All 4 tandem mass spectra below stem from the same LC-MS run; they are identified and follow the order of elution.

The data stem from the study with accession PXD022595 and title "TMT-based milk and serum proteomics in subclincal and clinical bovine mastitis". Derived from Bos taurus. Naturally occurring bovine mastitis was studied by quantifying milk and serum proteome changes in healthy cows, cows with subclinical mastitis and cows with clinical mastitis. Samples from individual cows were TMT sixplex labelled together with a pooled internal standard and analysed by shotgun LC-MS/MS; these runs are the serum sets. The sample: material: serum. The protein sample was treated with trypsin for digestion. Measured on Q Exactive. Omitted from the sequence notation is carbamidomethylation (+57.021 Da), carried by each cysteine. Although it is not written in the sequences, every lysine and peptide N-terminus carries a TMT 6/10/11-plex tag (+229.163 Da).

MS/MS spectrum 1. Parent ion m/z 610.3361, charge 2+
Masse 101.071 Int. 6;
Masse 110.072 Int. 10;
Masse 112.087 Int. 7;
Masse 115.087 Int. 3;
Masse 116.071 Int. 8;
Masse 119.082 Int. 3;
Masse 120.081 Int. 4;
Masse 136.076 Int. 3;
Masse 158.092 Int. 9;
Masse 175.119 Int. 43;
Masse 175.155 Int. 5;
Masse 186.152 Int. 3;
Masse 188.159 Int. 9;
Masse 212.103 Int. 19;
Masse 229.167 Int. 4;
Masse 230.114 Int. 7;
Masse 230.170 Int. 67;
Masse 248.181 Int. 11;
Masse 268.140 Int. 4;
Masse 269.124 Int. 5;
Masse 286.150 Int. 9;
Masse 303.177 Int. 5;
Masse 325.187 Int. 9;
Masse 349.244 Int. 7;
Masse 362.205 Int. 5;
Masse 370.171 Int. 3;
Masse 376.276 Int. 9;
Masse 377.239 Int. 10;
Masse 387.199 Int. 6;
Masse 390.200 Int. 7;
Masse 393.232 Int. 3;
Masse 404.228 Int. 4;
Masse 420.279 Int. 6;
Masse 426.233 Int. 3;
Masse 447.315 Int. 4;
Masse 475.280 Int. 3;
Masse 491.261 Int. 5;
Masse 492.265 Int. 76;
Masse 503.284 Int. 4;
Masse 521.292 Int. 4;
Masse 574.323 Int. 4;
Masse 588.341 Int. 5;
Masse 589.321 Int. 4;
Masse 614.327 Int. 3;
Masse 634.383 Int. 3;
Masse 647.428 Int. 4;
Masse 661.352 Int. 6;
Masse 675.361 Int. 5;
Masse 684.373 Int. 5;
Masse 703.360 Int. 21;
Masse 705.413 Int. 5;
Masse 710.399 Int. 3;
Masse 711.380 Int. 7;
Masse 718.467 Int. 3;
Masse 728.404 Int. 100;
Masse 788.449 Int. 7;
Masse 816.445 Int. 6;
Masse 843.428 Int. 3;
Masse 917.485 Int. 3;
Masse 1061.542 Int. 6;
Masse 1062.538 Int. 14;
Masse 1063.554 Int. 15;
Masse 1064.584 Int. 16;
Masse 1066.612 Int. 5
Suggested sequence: FDPNLTQR 99%
Formula: C51[13C]4H87N14[15N]O16; Share of listed intensity explained: 68%; From protein: Alpha-2-antiplasmin (SERPINF2, P28800); Organism: Bos taurus; Neutral mass: 1218.658 Da; Order taken from the database: none
Interpreted peaks:
Masse 101.071 Int. 6 [imm Q];
Masse 110.072 Int. 10 [n/a];
Masse 112.087 Int. 7 [imm R-NH3];
Masse 115.087 Int. 3 [n/a];
Masse 116.071 Int. 8 [n/a];
Masse 119.082 Int. 3 [n/a];
Masse 120.081 Int. 4 [imm F];
Masse 136.076 Int. 3 [n/a];
Masse 158.092 Int. 9 [y_1-NH3];
Masse 175.119 Int. 43 [y_1];
Masse 175.155 Int. 5 [n/a];
Masse 186.152 Int. 3 [n/a];
Masse 188.159 Int. 9 [n/a];
Masse 212.103 Int. 19 [int. PN];
Masse 229.167 Int. 4 [n/a];
Masse 230.114 Int. 7 [int. TQ];
Masse 230.170 Int. 67 [cleaved tag];
Masse 248.181 Int. 11 [n/a];
Masse 268.140 Int. 4 [n/a];
Masse 269.124 Int. 5 [n/a];
Masse 286.150 Int. 9 [y_2-NH3];
Masse 303.177 Int. 5 [y_2];
Masse 325.187 Int. 9 [int. PNL];
Masse 349.244 Int. 7 [a_1];
Masse 362.205 Int. 5 [n/a];
Masse 370.171 Int. 3 [n/a];
Masse 376.276 Int. 9 [n/a];
Masse 377.239 Int. 10 [b_1];
Masse 387.199 Int. 6 [y_3-NH3];
Masse 390.200 Int. 7 [n/a];
Masse 393.232 Int. 3 [n/a];
Masse 404.228 Int. 4 [y_3];
Masse 420.279 Int. 6 [n/a];
Masse 426.233 Int. 3 [int. PNLT];
Masse 447.315 Int. 4 [n/a];
Masse 475.280 Int. 3 [n/a];
Masse 491.261 Int. 5 [n/a];
Masse 492.265 Int. 76 [b_2];
Masse 503.284 Int. 4 [n/a];
Masse 521.292 Int. 4 [n/a];
Masse 574.323 Int. 4 [n/a];
Masse 588.341 Int. 5 [n/a];
Masse 589.321 Int. 4 [b_3];
Masse 614.327 Int. 3 [y_5-NH3];
Masse 634.383 Int. 3 [n/a];
Masse 647.428 Int. 4 [n/a];
Masse 661.352 Int. 6 [n/a];
Masse 675.361 Int. 5 [a_4];
Masse 684.373 Int. 5 [n/a];
Masse 703.360 Int. 21 [b_4];
Masse 705.413 Int. 5 [n/a];
Masse 710.399 Int. 3 [y_6-H2O];
Masse 711.380 Int. 7 [y_6-NH3];
Masse 718.467 Int. 3 [n/a];
Masse 728.404 Int. 100 [y_6];
Masse 788.449 Int. 7 [a_5];
Masse 816.445 Int. 6 [b_5];
Masse 843.428 Int. 3 [y_7];
Masse 917.485 Int. 3 [b_6];
Masse 1061.542 Int. 6 [n/a];
Masse 1062.538 Int. 14 [n/a];
Masse 1063.554 Int. 15 [n/a];
Masse 1064.584 Int. 16 [n/a];
Masse 1066.612 Int. 5 [n/a]
Apparently also in the isolation window: CLASIAK [z=2] - y_1 376.276, y_2 447.315, b_2 503.284, b_3 574.323, y_4 647.428, b_4 661.352, y_5 718.467

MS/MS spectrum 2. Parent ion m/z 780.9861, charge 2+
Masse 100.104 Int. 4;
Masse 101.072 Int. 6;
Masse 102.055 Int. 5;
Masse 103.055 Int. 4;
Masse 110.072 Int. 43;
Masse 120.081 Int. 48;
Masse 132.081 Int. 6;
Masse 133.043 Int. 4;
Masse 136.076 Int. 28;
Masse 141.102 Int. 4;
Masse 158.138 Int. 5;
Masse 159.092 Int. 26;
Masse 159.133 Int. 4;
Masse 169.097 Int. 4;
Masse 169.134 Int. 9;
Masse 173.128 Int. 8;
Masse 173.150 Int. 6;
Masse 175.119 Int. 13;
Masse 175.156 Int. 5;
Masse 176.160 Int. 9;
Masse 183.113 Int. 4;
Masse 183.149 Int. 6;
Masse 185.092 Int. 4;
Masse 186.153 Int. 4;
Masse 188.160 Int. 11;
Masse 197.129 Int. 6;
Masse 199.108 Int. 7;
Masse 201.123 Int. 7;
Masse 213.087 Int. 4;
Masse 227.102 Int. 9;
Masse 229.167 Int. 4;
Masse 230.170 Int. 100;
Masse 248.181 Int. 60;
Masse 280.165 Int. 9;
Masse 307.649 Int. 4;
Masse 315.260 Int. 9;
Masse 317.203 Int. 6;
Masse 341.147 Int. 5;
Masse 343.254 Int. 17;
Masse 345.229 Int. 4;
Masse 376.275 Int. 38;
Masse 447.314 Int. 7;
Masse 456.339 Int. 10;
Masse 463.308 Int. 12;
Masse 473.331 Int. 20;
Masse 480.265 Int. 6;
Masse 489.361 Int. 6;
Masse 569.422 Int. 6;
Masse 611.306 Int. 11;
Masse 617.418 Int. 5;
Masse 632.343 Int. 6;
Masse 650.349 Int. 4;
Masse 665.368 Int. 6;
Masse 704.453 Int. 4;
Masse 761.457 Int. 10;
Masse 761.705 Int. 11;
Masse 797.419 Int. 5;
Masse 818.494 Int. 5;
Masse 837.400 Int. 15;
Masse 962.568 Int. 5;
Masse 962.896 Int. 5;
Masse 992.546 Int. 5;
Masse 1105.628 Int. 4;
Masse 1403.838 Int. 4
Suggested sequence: LLLSSLEEAK 90%
Formula: C65[13C]8H127N13[15N]2O21; Share of listed intensity explained: 28%; From protein: Clusterin (CLU, P17697); Organism: Bos taurus; Neutral mass: 1559.958 Da; Order taken from the database: S4-E8
Interpreted peaks:
Masse 100.104 Int. 4 [n/a];
Masse 101.072 Int. 6 [n/a];
Masse 102.055 Int. 5 [imm E];
Masse 103.055 Int. 4 [n/a];
Masse 110.072 Int. 43 [n/a];
Masse 120.081 Int. 48 [n/a];
Masse 132.081 Int. 6 [n/a];
Masse 133.043 Int. 4 [n/a];
Masse 136.076 Int. 28 [n/a];
Masse 141.102 Int. 4 [n/a];
Masse 158.138 Int. 5 [n/a];
Masse 159.092 Int. 26 [n/a];
Masse 159.133 Int. 4 [n/a];
Masse 169.097 Int. 4 [n/a];
Masse 169.134 Int. 9 [n/a];
Masse 173.128 Int. 8 [n/a];
Masse 173.150 Int. 6 [n/a];
Masse 175.119 Int. 13 [n/a];
Masse 175.156 Int. 5 [n/a];
Masse 176.160 Int. 9 [n/a];
Masse 183.113 Int. 4 [n/a];
Masse 183.149 Int. 6 [n/a];
Masse 185.092 Int. 4 [n/a];
Masse 186.153 Int. 4 [n/a];
Masse 188.160 Int. 11 [n/a];
Masse 197.129 Int. 6 [n/a];
Masse 199.108 Int. 7 [n/a];
Masse 201.123 Int. 7 [n/a];
Masse 213.087 Int. 4 [n/a];
Masse 227.102 Int. 9 [n/a];
Masse 229.167 Int. 4 [n/a];
Masse 230.170 Int. 100 [cleaved tag];
Masse 248.181 Int. 60 [n/a];
Masse 280.165 Int. 9 [n/a];
Masse 307.649 Int. 4 [n/a];
Masse 315.260 Int. 9 [a_1];
Masse 317.203 Int. 6 [n/a];
Masse 341.147 Int. 5 [n/a];
Masse 343.254 Int. 17 [b_1];
Masse 345.229 Int. 4 [n/a];
Masse 376.275 Int. 38 [y_1];
Masse 447.314 Int. 7 [y_2];
Masse 456.339 Int. 10 [b_2];
Masse 463.308 Int. 12 [n/a];
Masse 473.331 Int. 20 [n/a];
Masse 480.265 Int. 6 [n/a];
Masse 489.361 Int. 6 [n/a];
Masse 569.422 Int. 6 [b_3];
Masse 611.306 Int. 11 [n/a];
Masse 617.418 Int. 5 [n/a];
Masse 632.343 Int. 6 [n/a];
Masse 650.349 Int. 4 [n/a];
Masse 665.368 Int. 6 [n/a];
Masse 704.453 Int. 4 [n/a];
Masse 761.457 Int. 10 [n/a];
Masse 761.705 Int. 11 [n/a];
Masse 797.419 Int. 5 [n/a];
Masse 818.494 Int. 5 [n/a];
Masse 837.400 Int. 15 [n/a];
Masse 962.568 Int. 5 [n/a];
Masse 962.896 Int. 5 [n/a];
Masse 992.546 Int. 5 [y_7];
Masse 1105.628 Int. 4 [y_8];
Masse 1403.838 Int. 4 [n/a]

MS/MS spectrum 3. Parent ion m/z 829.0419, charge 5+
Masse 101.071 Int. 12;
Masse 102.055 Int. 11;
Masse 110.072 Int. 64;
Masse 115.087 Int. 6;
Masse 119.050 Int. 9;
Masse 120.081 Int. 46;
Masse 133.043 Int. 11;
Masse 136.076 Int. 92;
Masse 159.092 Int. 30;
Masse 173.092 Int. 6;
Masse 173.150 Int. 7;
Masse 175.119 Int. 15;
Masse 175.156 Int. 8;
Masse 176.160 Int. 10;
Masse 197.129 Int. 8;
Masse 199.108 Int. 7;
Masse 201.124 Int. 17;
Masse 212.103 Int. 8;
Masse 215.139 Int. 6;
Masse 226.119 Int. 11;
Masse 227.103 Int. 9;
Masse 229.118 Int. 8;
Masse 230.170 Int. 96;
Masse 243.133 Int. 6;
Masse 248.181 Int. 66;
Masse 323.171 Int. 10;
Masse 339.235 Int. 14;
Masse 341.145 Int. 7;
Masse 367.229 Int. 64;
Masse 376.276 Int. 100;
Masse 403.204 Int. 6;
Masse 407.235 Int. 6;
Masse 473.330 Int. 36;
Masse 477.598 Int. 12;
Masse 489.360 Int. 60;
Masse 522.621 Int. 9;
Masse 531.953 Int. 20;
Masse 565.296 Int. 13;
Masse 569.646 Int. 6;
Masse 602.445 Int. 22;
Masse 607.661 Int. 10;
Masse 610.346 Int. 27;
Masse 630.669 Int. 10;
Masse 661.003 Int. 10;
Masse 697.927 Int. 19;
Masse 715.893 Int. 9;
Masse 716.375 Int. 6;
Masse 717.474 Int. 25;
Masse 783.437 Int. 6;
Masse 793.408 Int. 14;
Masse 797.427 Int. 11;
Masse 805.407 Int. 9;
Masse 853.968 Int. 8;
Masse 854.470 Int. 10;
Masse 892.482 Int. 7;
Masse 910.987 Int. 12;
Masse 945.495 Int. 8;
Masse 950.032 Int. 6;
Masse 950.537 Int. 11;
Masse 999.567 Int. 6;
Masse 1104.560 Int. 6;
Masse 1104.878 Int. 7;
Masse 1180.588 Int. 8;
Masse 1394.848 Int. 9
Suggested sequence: HPPEDGKPNYLNCYVYGFHPPQIEIDLLK 99%
Formula: C184[13C]12H293N42[15N]3O51S; Share of listed intensity explained: 77%; Neutral mass: 4140.173 Da; Order taken from the database: P2-D5, G6-K7, P8-N9, Y16-H19, P20-E24
Interpreted peaks:
Masse 101.071 Int. 12 [imm Q];
Masse 102.055 Int. 11 [imm E];
Masse 110.072 Int. 64 [imm H];
Masse 115.087 Int. 6 [n/a];
Masse 119.050 Int. 9 [n/a];
Masse 120.081 Int. 46 [imm F];
Masse 133.043 Int. 11 [imm C(cam)];
Masse 136.076 Int. 92 [imm Y];
Masse 159.092 Int. 30 [n/a];
Masse 173.092 Int. 6 [n/a];
Masse 173.150 Int. 7 [n/a];
Masse 175.119 Int. 15 [n/a];
Masse 175.156 Int. 8 [n/a];
Masse 176.160 Int. 10 [n/a];
Masse 197.129 Int. 8 [n/a];
Masse 199.108 Int. 7 [int. PE-CO];
Masse 201.124 Int. 17 [int. ID-CO];
Masse 212.103 Int. 8 [int. PN];
Masse 215.139 Int. 6 [int. IE-CO];
Masse 226.119 Int. 11 [int. PQ];
Masse 227.103 Int. 9 [int. PE];
Masse 229.118 Int. 8 [int. ID];
Masse 230.170 Int. 96 [cleaved tag];
Masse 243.133 Int. 6 [int. IE];
Masse 248.181 Int. 66 [n/a];
Masse 323.171 Int. 10 [int. PPQ];
Masse 339.235 Int. 14 [a_1];
Masse 341.145 Int. 7 [n/a];
Masse 367.229 Int. 64 [b_1];
Masse 376.276 Int. 100 [y_1];
Masse 403.204 Int. 6 [b_5²⁺];
Masse 407.235 Int. 6 [b_7³⁺];
Masse 473.330 Int. 36 [n/a];
Masse 477.598 Int. 12 [b_9³⁺];
Masse 489.360 Int. 60 [y_2];
Masse 522.621 Int. 9 [n/a];
Masse 531.953 Int. 20 [b_10³⁺];
Masse 565.296 Int. 13 [int. PPQIE];
Masse 569.646 Int. 6 [b_11³⁺];
Masse 602.445 Int. 22 [y_3];
Masse 607.661 Int. 10 [b_12³⁺];
Masse 610.346 Int. 27 [b_7²⁺];
Masse 630.669 Int. 10 [n/a];
Masse 661.003 Int. 10 [b_13³⁺];
Masse 697.927 Int. 19 [y_10²⁺];
Masse 715.893 Int. 9 [b_9²⁺];
Masse 716.375 Int. 6 [n/a];
Masse 717.474 Int. 25 [y_4];
Masse 783.437 Int. 6 [n/a];
Masse 793.408 Int. 14 [n/a];
Masse 797.427 Int. 11 [b_10²⁺];
Masse 805.407 Int. 9 [b_5];
Masse 853.968 Int. 8 [b_11²⁺];
Masse 854.470 Int. 10 [b_11²⁺ iso1];
Masse 892.482 Int. 7 [n/a];
Masse 910.987 Int. 12 [b_12²⁺];
Masse 945.495 Int. 8 [n/a];
Masse 950.032 Int. 6 [y_14²⁺];
Masse 950.537 Int. 11 [y_14²⁺ iso1];
Masse 999.567 Int. 6 [y_15²⁺];
Masse 1104.560 Int. 6 [b_24³⁺];
Masse 1104.878 Int. 7 [n/a];
Masse 1180.588 Int. 8 [b_26³⁺];
Masse 1394.848 Int. 9 [y_10]

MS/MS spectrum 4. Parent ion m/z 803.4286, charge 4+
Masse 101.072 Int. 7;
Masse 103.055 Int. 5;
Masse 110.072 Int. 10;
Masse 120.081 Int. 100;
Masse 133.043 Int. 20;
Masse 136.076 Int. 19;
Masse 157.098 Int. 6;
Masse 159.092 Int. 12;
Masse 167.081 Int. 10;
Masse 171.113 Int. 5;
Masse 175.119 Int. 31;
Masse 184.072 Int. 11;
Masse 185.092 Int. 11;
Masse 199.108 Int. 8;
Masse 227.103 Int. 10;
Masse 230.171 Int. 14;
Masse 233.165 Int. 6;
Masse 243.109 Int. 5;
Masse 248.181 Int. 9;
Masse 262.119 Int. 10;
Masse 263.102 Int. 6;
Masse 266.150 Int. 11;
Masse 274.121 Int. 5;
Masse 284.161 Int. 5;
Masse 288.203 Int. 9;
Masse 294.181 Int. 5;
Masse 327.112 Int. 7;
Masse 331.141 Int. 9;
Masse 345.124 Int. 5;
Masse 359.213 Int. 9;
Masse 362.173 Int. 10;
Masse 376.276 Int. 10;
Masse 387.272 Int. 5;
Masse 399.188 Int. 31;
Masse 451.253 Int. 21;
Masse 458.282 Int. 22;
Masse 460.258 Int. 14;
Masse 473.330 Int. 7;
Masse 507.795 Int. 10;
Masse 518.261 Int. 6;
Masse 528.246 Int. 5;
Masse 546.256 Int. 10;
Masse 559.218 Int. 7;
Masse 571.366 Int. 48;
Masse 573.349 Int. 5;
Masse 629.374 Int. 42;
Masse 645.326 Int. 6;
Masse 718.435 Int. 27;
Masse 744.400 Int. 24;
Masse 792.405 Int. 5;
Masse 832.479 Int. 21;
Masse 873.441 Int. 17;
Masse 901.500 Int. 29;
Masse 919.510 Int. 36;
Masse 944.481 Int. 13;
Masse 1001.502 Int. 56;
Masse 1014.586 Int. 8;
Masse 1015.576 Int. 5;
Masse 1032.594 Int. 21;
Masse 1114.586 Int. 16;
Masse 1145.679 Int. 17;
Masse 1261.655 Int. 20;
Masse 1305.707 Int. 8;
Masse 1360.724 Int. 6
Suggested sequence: EVIFNSLLCPSVDFVFLGAEDGGQVLR 90%
Formula: C143[13C]4H229N34[15N]O43S; Share of listed intensity explained: 80%; From protein: Alpha-2-macroglobulin (A2M, Q7SIH1); Organism: Bos taurus; Neutral mass: 3209.685 Da; Order taken from the database: P10-F14, G22-Q24
Interpreted peaks:
Masse 101.072 Int. 7 [imm Q];
Masse 103.055 Int. 5 [n/a];
Masse 110.072 Int. 10 [n/a];
Masse 120.081 Int. 100 [imm F];
Masse 133.043 Int. 20 [imm C(cam)];
Masse 136.076 Int. 19 [n/a];
Masse 157.098 Int. 6 [int. PS-CO];
Masse 159.092 Int. 12 [n/a];
Masse 167.081 Int. 10 [int. PS-H2O];
Masse 171.113 Int. 5 [int. LG];
Masse 175.119 Int. 31 [y_1];
Masse 184.072 Int. 11 [n/a];
Masse 185.092 Int. 11 [int. PS];
Masse 199.108 Int. 8 [n/a];
Masse 227.103 Int. 10 [n/a];
Masse 230.171 Int. 14 [cleaved tag];
Masse 233.165 Int. 6 [n/a];
Masse 243.109 Int. 5 [int. GGQ];
Masse 248.181 Int. 9 [n/a];
Masse 262.119 Int. 10 [int. FN];
Masse 263.102 Int. 6 [int. DF];
Masse 266.150 Int. 11 [int. PSV-H2O];
Masse 274.121 Int. 5 [int. LC];
Masse 284.161 Int. 5 [int. PSV];
Masse 288.203 Int. 9 [y_2];
Masse 294.181 Int. 5 [n/a];
Masse 327.112 Int. 7 [int. CPS-H2O];
Masse 331.141 Int. 9 [n/a];
Masse 345.124 Int. 5 [int. CPS];
Masse 359.213 Int. 9 [b_1];
Masse 362.173 Int. 10 [int. VDF];
Masse 376.276 Int. 10 [n/a];
Masse 387.272 Int. 5 [y_3];
Masse 399.188 Int. 31 [int. PSVD];
Masse 451.253 Int. 21 [n/a];
Masse 458.282 Int. 22 [b_2];
Masse 460.258 Int. 14 [n/a];
Masse 473.330 Int. 7 [n/a];
Masse 507.795 Int. 10 [n/a];
Masse 518.261 Int. 6 [n/a];
Masse 528.246 Int. 5 [n/a];
Masse 546.256 Int. 10 [int. PSVDF];
Masse 559.218 Int. 7 [n/a];
Masse 571.366 Int. 48 [b_3];
Masse 573.349 Int. 5 [n/a];
Masse 629.374 Int. 42 [y_6];
Masse 645.326 Int. 6 [int. PSVDFV];
Masse 718.435 Int. 27 [b_4];
Masse 744.400 Int. 24 [y_7];
Masse 792.405 Int. 5 [n/a];
Masse 832.479 Int. 21 [b_5];
Masse 873.441 Int. 17 [y_8];
Masse 901.500 Int. 29 [b_6-H2O];
Masse 919.510 Int. 36 [b_6];
Masse 944.481 Int. 13 [y_9];
Masse 1001.502 Int. 56 [y_10];
Masse 1014.586 Int. 8 [b_7-H2O];
Masse 1015.576 Int. 5 [b_7-NH3];
Masse 1032.594 Int. 21 [b_7];
Masse 1114.586 Int. 16 [y_11];
Masse 1145.679 Int. 17 [b_8];
Masse 1261.655 Int. 20 [y_12];
Masse 1305.707 Int. 8 [b_9];
Masse 1360.724 Int. 6 [y_13]